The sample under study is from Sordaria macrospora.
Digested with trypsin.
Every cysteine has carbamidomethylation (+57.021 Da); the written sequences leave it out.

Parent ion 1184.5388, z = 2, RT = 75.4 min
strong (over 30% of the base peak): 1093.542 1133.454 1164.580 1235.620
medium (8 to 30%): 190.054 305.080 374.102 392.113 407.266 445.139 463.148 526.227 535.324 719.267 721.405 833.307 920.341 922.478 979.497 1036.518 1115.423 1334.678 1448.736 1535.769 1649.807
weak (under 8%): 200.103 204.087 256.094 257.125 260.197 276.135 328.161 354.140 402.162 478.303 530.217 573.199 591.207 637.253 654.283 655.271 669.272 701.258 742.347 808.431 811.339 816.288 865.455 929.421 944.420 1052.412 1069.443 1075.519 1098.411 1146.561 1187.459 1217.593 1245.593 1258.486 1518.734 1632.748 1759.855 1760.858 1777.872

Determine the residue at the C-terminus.
Lysine (K)

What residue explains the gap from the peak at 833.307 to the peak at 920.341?
The gap is 87.034, which matches serine (S), residue mass 87.032.

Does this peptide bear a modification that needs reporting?
Yes. Modification entry: acetylation on the N-terminus and oxidation on M1.

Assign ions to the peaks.
260.197 (y2 +LK), 407.266 (y3 +F), 478.303 (y4 +A), 535.324 (y5 +G), 721.405 (y6 +W), 808.431 (y7 +S), 865.455 (y8 +G), 922.478 (y9 +G), 979.497 (y10 +G), 1036.518 (y11 +G), 1093.542 (y12 +G), 1164.580 (y13 +A), 1235.620 (y14 +A), 1334.678 (y15 +V), 1448.736 (y16 +N), 1535.769 (y17 +S), 1649.807 (y18 +N), 1777.872 (y19 +Q), 190.054 (b1 +[Acetyl]-M[Oxidation]), 305.080 (b2 +D), 392.113 (b3 +S), 463.148 (b4 +A), 591.207 (b5 +Q), 719.267 (b6 +Q), 833.307 (b7 +N), 920.341 (b8 +S), 1133.454 (b10 +NV), 1075.519 (y12-H2O), 1146.561 (y13-H2O), 1217.593 (y14-H2O), 1518.734 (y17-NH3), 1759.855 (y19-H2O), 1760.858 (y19-NH3), 374.102 (b3-H2O), 445.139 (b4-H2O), 573.199 (b5-H2O), 655.271 (b6-CH4SO), 701.258 (b6-H2O), 816.288 (b7-NH3), 1187.459 (b11-NH3), 1258.486 (b12-NH3), 200.103 (int AQ), 257.125 (int QQ), 276.135 (int GAF), 328.161 (int AQQ), 402.162 (int DSAQ)

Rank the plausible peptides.
  [Acetyl]-M[Oxidation]DSAQQNSNVAAGGGGGSWGAFLK: 0.99

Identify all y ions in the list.
y2, y3, y4, y5, y6, y7, y8, y9, y10, y11, y12, y13, y14, y15, y16, y17, y18 and y19.